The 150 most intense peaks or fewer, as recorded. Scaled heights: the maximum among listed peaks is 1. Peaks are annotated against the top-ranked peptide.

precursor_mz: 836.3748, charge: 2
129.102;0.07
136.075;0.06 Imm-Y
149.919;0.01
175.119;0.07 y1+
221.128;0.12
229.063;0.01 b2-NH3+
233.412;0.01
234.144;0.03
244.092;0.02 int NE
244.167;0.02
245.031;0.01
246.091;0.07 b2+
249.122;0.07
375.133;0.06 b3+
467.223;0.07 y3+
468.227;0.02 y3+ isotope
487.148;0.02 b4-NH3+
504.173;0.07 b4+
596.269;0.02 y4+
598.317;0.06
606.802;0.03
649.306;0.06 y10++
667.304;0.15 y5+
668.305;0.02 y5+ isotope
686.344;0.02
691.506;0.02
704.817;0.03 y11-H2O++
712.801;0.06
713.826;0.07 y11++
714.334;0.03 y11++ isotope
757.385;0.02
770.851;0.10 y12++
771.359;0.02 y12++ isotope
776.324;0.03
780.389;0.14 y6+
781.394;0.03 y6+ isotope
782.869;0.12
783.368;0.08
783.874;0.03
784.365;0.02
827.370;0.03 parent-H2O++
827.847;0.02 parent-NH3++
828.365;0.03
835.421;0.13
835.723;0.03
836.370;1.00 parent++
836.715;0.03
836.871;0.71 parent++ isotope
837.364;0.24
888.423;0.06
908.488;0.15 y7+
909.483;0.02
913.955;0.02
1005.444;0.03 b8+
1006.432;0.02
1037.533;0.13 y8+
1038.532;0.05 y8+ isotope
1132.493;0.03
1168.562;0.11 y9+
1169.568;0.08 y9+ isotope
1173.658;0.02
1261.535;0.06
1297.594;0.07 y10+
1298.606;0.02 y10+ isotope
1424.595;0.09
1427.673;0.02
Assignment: MNEEMEKIAEYER (0.99)
Modifications: none
Chemical formula: C69H110N18O26S2
Monoisotopic mass: 1670.7280 Da
Matched intensity: 68%
Cleavages seen: 11 of 12
Source protein: Coiled-coil domain-containing protein 9 (CCDC9, Q9Y3X0)
Position in protein: 167-179
Measured neutral mass: 1670.735 Da
Residues the ladder does not order: Y11-E12

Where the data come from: The biological source of the sample is Homo sapiens. The sample: strain: HEK293T; material: cells. For digestion, trypsin was used. Fragmentation by HCD.